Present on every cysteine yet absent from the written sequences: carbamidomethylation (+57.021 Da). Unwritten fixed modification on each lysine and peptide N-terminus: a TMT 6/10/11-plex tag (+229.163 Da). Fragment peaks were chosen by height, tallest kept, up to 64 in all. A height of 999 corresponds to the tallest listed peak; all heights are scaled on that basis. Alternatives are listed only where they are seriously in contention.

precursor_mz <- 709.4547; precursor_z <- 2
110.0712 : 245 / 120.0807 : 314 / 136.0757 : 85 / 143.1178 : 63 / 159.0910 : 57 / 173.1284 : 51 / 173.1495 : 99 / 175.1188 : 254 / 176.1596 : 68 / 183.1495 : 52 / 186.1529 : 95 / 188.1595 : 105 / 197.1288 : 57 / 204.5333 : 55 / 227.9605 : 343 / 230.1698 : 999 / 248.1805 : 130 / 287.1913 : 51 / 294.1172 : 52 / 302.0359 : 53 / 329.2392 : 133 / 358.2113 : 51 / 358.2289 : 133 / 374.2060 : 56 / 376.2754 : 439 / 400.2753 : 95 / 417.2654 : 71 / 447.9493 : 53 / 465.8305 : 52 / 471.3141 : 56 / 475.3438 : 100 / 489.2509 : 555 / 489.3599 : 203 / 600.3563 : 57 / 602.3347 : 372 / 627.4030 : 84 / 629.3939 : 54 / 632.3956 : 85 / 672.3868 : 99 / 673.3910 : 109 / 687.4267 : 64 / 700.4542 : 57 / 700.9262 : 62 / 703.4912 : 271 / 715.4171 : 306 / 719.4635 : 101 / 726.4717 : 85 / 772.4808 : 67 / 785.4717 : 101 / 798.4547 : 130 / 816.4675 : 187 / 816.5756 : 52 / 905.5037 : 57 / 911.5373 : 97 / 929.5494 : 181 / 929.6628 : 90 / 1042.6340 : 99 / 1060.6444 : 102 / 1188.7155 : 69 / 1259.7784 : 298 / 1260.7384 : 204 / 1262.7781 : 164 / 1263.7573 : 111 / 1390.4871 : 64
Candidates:
- GSDLITIIK (prob. 99%)
Mods: only the fixed ones
Formula: C59[13C]8H118N12[15N]2O18
Matched intensity: 47%
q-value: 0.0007
From protein: Ejaculatory bulb-specific protein 1 (Ebp, Q9U6L5)
Position in protein: 101-109
Organism: Drosophila melanogaster
Precursor neutral mass: 1416.895 Da
Residues whose order the peaks leave open: S2-D3
Fragment matches: 230.1698 = intact tag, 287.1913 = b1, 376.2754 = y1, 400.2753 = y5-17(2+), 489.2509 = b3, 489.3599 = y2, 602.3347 = b4, 687.4267 = a5, 700.4542 = prec-18(2+), 703.4912 = y4, 715.4171 = b5, 798.4547 = b6-18, 816.4675 = b6, 816.5756 = y5, 911.5373 = b7-18, 929.5494 = b7, 929.6628 = y6, 1042.6340 = b8

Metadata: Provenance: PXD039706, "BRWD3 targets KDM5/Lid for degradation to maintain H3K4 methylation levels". The sample was taken from Drosophila melanogaster. Experimental condition: material: embryos; time: 18-24 h after egg laying; extract: anti-HA immunoprecipitation; mixed conditions: BRWD3-HA IP and Oregon-R control IP, 3 replicates each. The digest was prepared with trypsin. Tandem mass spectra were obtained on Orbitrap Fusion by means of HCD fragmentation.